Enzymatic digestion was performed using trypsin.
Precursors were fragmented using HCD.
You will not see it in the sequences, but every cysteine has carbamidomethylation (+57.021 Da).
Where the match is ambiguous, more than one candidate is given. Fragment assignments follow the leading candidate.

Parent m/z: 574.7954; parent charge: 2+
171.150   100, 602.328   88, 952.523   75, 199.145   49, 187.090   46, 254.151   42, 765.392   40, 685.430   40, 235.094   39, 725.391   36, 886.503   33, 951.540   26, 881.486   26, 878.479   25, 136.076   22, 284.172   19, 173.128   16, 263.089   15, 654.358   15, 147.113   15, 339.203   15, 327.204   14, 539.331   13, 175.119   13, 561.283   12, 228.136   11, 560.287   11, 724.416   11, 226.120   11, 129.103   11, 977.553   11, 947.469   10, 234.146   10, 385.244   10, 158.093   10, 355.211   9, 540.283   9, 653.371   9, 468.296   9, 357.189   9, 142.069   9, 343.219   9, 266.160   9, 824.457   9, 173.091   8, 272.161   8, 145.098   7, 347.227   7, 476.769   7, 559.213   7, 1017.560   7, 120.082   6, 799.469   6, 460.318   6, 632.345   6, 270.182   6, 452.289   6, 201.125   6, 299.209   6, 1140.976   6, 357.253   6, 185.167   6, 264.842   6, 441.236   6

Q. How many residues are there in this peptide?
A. 10 amino acid residues.

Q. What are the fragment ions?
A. y(1)-H2O = 129.103, y(1) = 147.113, y(2) = 234.146, a(2) = 235.094, b(2) = 263.089, y(6)++ = 343.219, y(3) = 347.227, y(4) = 460.318, y(6) = 685.430, y(7) = 799.469, y(8) = 886.503

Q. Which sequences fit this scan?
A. MMSNPQLISK
Chance of being right: 0.99